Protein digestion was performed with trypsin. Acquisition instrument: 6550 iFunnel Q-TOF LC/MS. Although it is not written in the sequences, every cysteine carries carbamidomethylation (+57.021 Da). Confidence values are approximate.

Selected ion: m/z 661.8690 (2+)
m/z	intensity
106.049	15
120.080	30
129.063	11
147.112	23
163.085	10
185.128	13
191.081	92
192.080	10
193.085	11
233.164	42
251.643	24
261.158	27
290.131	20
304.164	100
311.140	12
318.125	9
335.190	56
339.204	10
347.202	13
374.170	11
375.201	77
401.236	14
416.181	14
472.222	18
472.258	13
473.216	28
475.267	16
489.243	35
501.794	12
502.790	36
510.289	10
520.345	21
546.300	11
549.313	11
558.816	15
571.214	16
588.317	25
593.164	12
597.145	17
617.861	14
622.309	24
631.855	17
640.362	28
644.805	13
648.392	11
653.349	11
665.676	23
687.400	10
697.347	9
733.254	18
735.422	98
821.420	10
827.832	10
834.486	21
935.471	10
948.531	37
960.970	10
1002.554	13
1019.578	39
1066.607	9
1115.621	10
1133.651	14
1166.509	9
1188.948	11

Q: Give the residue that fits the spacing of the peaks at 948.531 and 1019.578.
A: A difference of 71.047 is observed; it matches alanine (A), residue mass 71.037.

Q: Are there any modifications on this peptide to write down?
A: Yes, list carbamylation on the N-terminus.

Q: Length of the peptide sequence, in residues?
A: The peptide has 12 residues.

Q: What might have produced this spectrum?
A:
#1 (+43.01)-FLANVSTVLTSK [very likely]

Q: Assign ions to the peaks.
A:
304.164  b2
735.422  y7
191.081  b1
375.201  b3
335.190  y3
1019.578  y10
948.531  y9
489.243  b4
120.080  immonium F
588.317  b5
147.112  y1
834.486  y8
472.222  b4-NH3
401.236  int. STVL
347.202  a3
185.128  int. LA
653.349  prec-NH3(2+)
648.392  y6
510.289  y10(2+)
1115.621  y11-NH3
163.085  a1

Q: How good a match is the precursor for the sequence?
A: Calculated m/z 661.8694 implies an error of -0.5 ppm.

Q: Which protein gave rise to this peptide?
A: Hemoglobin subunit alpha (HBA, P01966, Bos taurus), residues 129 to 140.